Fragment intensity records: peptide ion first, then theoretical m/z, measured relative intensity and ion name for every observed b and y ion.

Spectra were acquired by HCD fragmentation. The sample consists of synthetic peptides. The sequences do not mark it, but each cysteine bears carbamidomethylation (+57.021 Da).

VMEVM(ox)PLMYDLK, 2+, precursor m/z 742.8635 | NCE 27
147.113 5 y1
231.116 27 b2
260.197 10 y2
360.159 43 b3
375.224 6 y3
440.236 3 y7^2
459.227 13 b4
513.754 8 y8^2
538.287 12 y4
563.288 6 y9^2
606.263 13 b5
627.809 3 y10^2
669.328 8 y5
693.329 8 y11^2
782.412 3 y6
816.399 2 b7
879.464 100 y7
947.440 2 b8
1026.500 40 y8
1125.568 19 y9
1225.530 1 b10
1254.611 23 y10
1385.651 2 y11

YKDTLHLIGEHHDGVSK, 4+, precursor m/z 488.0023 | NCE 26
147.113 9 y1
234.145 6 y2
292.166 6 b2
321.664 38 y6^2
379.695 17 b6^2
390.193 11 y7^2
390.235 11 y4
407.193 5 b3
436.237 12 b7^2
436.563 6 b11^3
443.562 15 y12^3
481.256 5 y13^3
482.249 22 b12^3
483.225 18 y9^2
492.779 5 b8^2
505.262 15 y5
514.939 6 y14^3
520.592 9 b13^3
539.599 6 b14^3
539.767 32 y10^2
553.281 100 y15^3
572.622 9 b15^3
585.811 14 b10^2
595.980 48 y16^3
596.309 85 y11^2
601.632 11 b16^3
621.324 6 b5
642.321 6 y6
654.341 20 b11^2
664.839 9 y12^2
721.381 3 y13^2
758.383 6 b6
829.418 5 y15^2
858.429 6 b15^2
965.444 5 y9

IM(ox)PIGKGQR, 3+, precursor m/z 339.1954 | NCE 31
175.119 14 y1
244.651 3 y4^2
261.127 7 b2
273.161 5 y5^2
303.178 3 y2
329.703 10 y6^2
358.180 3 b3
360.199 27 y3
378.230 26 y7^2
451.747 3 y8^2
488.294 9 y4
528.285 9 b5
545.315 100 y5
658.399 42 y6
755.452 5 y7